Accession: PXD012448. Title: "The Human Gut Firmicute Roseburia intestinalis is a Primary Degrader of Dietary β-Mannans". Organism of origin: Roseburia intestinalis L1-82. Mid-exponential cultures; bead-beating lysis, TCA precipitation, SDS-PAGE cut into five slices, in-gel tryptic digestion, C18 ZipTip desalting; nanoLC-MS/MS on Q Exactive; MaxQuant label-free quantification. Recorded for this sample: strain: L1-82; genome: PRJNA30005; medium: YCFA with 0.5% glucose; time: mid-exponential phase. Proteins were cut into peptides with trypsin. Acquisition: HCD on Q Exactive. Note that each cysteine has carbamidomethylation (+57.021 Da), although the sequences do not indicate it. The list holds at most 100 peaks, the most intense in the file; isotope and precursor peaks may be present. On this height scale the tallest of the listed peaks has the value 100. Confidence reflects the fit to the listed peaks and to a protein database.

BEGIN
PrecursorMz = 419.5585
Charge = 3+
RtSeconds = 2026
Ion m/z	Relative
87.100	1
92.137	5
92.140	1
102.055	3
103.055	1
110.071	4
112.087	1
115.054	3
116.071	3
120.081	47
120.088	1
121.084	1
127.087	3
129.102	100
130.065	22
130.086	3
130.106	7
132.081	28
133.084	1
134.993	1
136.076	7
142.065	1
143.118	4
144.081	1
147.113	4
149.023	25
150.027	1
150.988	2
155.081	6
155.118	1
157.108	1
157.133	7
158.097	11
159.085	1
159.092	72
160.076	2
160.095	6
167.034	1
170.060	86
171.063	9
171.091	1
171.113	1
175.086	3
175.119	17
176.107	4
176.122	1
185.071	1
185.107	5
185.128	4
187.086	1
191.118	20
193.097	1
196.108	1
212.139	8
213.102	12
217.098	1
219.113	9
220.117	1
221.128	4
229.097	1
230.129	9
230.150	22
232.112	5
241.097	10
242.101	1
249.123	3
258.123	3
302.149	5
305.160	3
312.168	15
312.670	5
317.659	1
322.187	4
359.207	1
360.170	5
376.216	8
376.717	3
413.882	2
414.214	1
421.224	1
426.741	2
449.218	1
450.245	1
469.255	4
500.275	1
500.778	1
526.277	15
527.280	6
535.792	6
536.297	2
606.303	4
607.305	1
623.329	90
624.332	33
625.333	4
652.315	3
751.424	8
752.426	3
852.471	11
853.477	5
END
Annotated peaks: immonium R-NH3 = 112.087; immonium F = 120.081; immonium F+i = 121.084; PG-CO internal = 127.087; PG internal = 155.081; y1-H2O = 157.108; immonium W = 159.092; immonium W+i = 160.095; y1 = 175.119; y1+i = 176.122; AF-CO internal = 191.118; TK-H2O internal = 212.139; AF internal = 219.113; AF internal+i = 220.117; FT-CO internal = 221.128; a2 = 230.129; TK internal = 230.150; FT internal = 249.123; b2 = 258.123; PGF internal = 302.149; y2-NH3 = 305.160; y5²⁺ = 312.168; y5²⁺+i = 312.670; y2 = 322.187; y6²⁺ = 376.216; y6²⁺+i = 376.717; precursor-NH3³⁺ = 413.882; precursor-NH3³⁺+i = 414.214; y7²⁺ = 426.741; PGFF internal = 449.218; y3 = 469.255; y8²⁺ = 500.275; y8²⁺+i = 500.778; y4 = 526.277; y4+i = 527.280; y9²⁺ = 535.792; y9²⁺+i = 536.297; y5-NH3 = 606.303; y5-NH3+i = 607.305; y5 = 623.329; y5+i = 624.332; y5+2i = 625.333; y6 = 751.424; y6+i = 752.426; y7 = 852.471; y7+i = 853.477
Top candidate: WAFTKPGFFR
Chance of being right: 0.99
Elemental formula: C64H85N15O12; Monoisotopic mass: 1255.6502 Da; Error: +2.7 ppm; Bond coverage: 9 of 9; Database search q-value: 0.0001; Residues whose order the peaks leave open: none